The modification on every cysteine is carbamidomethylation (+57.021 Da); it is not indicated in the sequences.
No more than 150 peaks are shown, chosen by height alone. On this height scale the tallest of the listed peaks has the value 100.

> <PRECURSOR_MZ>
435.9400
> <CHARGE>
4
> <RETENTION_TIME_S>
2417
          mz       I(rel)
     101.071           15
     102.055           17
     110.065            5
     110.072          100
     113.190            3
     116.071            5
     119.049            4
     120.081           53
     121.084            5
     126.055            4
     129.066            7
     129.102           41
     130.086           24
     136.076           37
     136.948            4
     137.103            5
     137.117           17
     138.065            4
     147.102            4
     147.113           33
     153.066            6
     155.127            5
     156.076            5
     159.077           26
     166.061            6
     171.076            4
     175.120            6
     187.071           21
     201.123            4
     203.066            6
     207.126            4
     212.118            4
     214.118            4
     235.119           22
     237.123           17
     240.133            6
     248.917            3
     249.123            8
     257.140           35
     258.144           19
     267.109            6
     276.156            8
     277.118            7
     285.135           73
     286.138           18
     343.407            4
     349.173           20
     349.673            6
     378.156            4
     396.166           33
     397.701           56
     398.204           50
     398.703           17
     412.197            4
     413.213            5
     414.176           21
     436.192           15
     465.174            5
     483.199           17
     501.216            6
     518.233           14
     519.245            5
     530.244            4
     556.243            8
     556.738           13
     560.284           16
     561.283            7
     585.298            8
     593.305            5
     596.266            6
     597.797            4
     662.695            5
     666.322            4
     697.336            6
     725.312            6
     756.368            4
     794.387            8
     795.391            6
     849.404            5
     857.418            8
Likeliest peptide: HFESQSDDPHFHEK at M+1, fairly confident
PTMs: none; Elemental formula: C76H102N22O26; Calculated monoisotopic mass: 1738.7336 Da; Intensity explained: 70%; Protein's organism: Homo sapiens
Peaks accounted for: imm Q 101.071, imm E 102.055, imm H 110.072, imm F 120.081, imm F iso1 121.084, y1-H2O 129.102, y1-NH3 130.086, y1 147.113, int(SD) 203.066, int(PH-CO) 207.126, int(PH) 235.119, int(FE-CO) 249.123, a2 257.140, y2-H2O 258.144, int(HE) 267.109, y2 276.156, int(FE) 277.118, b2 285.135, b2 iso1 286.138, y5^2 349.173, y5^2 iso1 349.673, b3-H2O 396.166, y6^2 397.701, y6^2 iso1 398.204, y6^2 iso2 398.703, y3 413.213, b3 414.176, b8-NH3^2 465.174, b4-H2O 483.199, b4 501.216, int(PHFH) 519.245, y9^2 556.243, y4 560.284, y4 iso1 561.283, y5 697.336, y6 794.387, y6 iso1 795.391

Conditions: The sample was taken from Homo sapiens. Conditions of this sample: material: formalin-fixed paraffin-embedded tumor tissue; clinical group: diffuse large B-cell lymphoma; mixed: patient tumor and super-SILAC cell line standard; extract: tryptic peptides, strong anion exchange fractionation. The enzyme used for digestion was trypsin. Fragmentation: HCD.